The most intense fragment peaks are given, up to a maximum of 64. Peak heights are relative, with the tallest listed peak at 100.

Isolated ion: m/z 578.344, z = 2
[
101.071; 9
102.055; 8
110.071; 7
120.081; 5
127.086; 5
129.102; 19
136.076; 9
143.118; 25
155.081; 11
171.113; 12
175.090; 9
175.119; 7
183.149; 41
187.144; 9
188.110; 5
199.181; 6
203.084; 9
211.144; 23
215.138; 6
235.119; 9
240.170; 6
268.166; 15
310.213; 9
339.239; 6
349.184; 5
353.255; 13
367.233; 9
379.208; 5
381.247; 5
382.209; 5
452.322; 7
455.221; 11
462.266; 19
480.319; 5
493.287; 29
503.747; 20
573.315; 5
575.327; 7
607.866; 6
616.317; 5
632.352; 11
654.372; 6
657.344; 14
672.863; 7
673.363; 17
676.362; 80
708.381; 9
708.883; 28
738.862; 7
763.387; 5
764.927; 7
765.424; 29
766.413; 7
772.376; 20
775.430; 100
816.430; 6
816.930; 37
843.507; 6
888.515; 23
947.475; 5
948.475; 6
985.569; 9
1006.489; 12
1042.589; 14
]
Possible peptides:
* LGPIVVDLSSR (99%)
PTMs: none | Explained intensity: 53% | Bonds covered: 8 of 10 | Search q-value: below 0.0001 | Protein match: Two component transcriptional regulator, winged helix family (Amuc_0828, B2UQC6) | Position in protein: 134-144 | Organism: Akkermansia muciniphila | Measured neutral mass: 1154.673 Da | Order taken from the database: V6-D7
Assigned peaks: internal GP-CO 127.086 | a2 143.118 | internal GP 155.081 | b2 171.113 | y1 175.119 | internal PI-CO 183.149 | internal PI 211.144 | a3 240.170 | b3 268.166 | internal PIV 310.213 | y3 349.184 | a4 353.255 | internal GPIV 367.233 | b4 381.247 | a5 452.322 | y4 462.266 | b5 480.319 | y9++ 493.287 | y6 676.362 | y7 775.430 | y8 888.515 | y9 985.569 | y10 1042.589

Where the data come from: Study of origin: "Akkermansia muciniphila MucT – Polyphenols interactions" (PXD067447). The origin of the sample is Akkermansia muciniphila ATCC BAA-835. Sample conditions: strain: MucT (ATCC BAA-835); material: cells; medium: basal medium; treatment: vehicle control; time: 12 h. The sample was digested using trypsin. Mass spectrometer: Orbitrap Exploris 480. Fragmentation method: HCD.